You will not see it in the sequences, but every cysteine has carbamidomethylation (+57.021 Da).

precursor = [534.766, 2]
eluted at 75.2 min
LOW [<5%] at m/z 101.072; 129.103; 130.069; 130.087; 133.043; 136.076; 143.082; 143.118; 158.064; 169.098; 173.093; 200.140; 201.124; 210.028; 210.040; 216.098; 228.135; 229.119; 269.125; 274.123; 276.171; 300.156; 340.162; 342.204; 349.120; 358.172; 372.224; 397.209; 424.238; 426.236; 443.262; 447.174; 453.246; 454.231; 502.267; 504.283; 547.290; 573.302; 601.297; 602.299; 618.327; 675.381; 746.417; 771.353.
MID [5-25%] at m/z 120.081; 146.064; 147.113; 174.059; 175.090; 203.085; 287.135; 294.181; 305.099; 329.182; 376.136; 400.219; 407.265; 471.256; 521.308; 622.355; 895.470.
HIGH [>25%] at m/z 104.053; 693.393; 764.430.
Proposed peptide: [Acetyl]-MMAATNLFK (99%)
Modifications: acetylation on the N-terminus
Chemical formula: C47H77N11O13S2
Calculated monoisotopic mass: 1067.5144 Da
Share of listed intensity explained: 85%
Bond coverage: 8 of 8
From protein: Aspartate aminotransferase (LOC116291719, A0A6P8HQA5)
Residues: 1-9
Measured neutral mass: 1067.517 Da
Stretches of unproven order: none
Fragment annotation: 104.053 imm M, 120.081 imm F, 129.103 y1-H2O, 130.087 y1-NH3, 143.082 int AA, 146.064 a1, 147.113 y1, 173.093 int AT, 174.059 b1, 175.090 int MA-CO, 200.140 int NL-CO, 203.085 int MA, 216.098 int TN, 228.135 int NL, 269.125 int ATN-H2O, 274.123 int MAA, 276.171 y2-H2O, 287.135 int ATN, 294.181 y2, 305.099 b2, 329.182 int TNL, 358.172 int AATN, 376.136 b3, 400.219 int ATNL, 407.265 y3, 447.174 b4, 504.283 y4-NH3, 521.308 y4, 622.355 y5, 675.381 y6-H2O, 693.393 y6, 746.417 y7-H2O, 764.430 y7, 895.470 y8

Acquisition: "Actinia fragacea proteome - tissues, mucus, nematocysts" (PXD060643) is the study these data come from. Taxonomy: Actinia fragacea. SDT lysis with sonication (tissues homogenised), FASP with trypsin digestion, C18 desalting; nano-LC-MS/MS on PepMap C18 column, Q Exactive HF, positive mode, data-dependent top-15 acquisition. Digestion was done with trypsin. Peptides were fragmented with HCD and the spectra were recorded on Q Exactive HF.